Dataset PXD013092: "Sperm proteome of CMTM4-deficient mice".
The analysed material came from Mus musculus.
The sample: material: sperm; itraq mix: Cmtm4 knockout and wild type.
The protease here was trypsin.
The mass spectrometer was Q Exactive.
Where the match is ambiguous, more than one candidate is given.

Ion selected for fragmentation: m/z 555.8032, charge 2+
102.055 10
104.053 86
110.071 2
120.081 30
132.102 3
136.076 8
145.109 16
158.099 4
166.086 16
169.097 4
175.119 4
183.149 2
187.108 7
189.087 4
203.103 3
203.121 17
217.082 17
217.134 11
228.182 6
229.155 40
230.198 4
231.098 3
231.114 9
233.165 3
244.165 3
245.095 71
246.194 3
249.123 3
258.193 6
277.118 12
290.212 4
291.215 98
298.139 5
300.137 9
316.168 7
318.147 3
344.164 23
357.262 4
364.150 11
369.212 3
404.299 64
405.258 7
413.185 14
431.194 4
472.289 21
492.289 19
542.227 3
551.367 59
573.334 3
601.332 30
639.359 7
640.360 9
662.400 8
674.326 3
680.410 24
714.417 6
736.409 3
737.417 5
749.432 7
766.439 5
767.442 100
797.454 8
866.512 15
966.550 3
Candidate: (+42.01)-AMVSEFLK(+144.10)
Probability: 99%
Monoisotopic mass: 1109.5913 Da | Organism: Mus musculus | Precursor neutral mass: 1109.592 Da
Marked peaks: y1 +K(+144.10) = 291.215, y2 +L = 404.299, y3 +F = 551.367, y4 +E = 680.410, y5 +S = 767.442, y6 +V = 866.512, b2 +(+42.01)-AM = 245.095, b3 +V = 344.164, b4 +S = 431.194, y4-H2O = 662.400, y5-H2O = 749.432, b4-H2O = 413.185, b5-H2O = 542.227, a3 = 316.168, internal VS-H2O = 169.097, internal VS = 187.108, internal SE-CO = 189.087, internal MV-CO = 203.121, internal SE = 217.082, internal MV = 231.114, internal EF-CO = 249.123, internal EF = 277.118, internal MVS-H2O = 300.137, internal MVS = 318.147, internal SEF = 364.150, Imm-E = 102.055, Imm-M = 104.053, Imm-F = 120.081, tag ion = 145.109